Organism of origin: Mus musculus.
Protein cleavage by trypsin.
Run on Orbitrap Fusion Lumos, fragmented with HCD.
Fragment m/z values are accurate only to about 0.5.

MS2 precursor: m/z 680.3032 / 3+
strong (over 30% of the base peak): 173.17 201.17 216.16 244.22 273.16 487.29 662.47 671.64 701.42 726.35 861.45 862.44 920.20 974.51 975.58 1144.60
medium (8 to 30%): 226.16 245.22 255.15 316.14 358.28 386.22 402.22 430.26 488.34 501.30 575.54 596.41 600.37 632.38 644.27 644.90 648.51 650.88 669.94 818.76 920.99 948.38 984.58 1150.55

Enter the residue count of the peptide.
Residue count: 18.

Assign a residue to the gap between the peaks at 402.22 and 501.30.
The gap is 99.08, which matches valine (V), residue mass 99.07.

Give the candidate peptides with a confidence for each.
AEDSGEYHCVYHFVSAPK
Certainty: 99%

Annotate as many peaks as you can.
173.17 -> a2 | 201.17 -> b2 | 226.16 -> y2-H2O | 244.22 -> y2 | 316.14 -> b3 | 402.22 -> y4 | 430.26 -> y11+++ | 501.30 -> y5 | 644.27 -> y11++ | 648.51 -> y6 | 920.20 -> y16++ | 948.38 -> y8 | 984.58 -> y17++ | 1150.55 -> y10

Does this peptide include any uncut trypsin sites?
It has none.

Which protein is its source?
Neuroplastin (Nptn, P97300), residues 209 to 226.

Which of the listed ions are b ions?
b2 and b3.

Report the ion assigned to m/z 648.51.
m/z 648.51 = y6; the last 6 residues (FVSAPK), charge 1+.